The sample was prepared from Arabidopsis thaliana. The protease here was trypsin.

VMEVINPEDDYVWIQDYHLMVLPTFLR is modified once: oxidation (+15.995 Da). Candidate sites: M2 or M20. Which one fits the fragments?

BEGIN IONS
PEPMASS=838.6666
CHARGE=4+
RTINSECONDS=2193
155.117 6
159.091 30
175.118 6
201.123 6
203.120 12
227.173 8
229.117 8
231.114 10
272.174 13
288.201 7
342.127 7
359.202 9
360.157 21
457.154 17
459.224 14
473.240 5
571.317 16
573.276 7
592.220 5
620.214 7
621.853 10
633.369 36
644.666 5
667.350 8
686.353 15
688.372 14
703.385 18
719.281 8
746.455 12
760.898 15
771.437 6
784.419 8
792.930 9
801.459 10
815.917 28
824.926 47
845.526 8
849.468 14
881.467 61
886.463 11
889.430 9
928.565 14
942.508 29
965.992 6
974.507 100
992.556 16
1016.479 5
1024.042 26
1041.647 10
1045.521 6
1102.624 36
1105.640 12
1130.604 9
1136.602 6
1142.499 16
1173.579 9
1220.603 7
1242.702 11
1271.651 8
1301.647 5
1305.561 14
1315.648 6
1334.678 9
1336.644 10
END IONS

Modification at M20 explains y13++ at 824.926, y14++ at 881.467 and y15++ at 974.507; modification at M2 does not. It sits on M20: VMEVINPEDDYVWIQDYHLM[Oxidation]VLPTFLR.

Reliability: 0.99
Annotation: y15++ (974.507), y14++ (881.467), y13++ (824.926), y5 (633.369), W immonium (159.091), y15-CH4SO++ (942.508), y13-H2O++ (815.917), y16++ (1024.042), b3 (360.157), y11++ (703.385), PEDD internal (457.154), y8 (992.556), b10 (1142.499), b6 (686.353), y12++ (760.898), b11 (1305.561), b4 (459.224), y14-CH4SO++ (849.468), y9 (1105.640), y6 (746.455), a2 (203.120), y10 (1242.702), y9-CH4SO (1041.647), b2 (231.114), y10++ (621.853), y13-CH4SO++ (792.930), y21+++ (889.430), EV internal (229.117), PEDDYV internal (719.281), y7 (845.526), y19++ (1220.603), PED internal (342.127), y2 (288.201), PEDDY internal (620.214), y1 (175.118), EV-CO internal (201.123), y15-NH3++ (965.992), MEVI internal (473.240)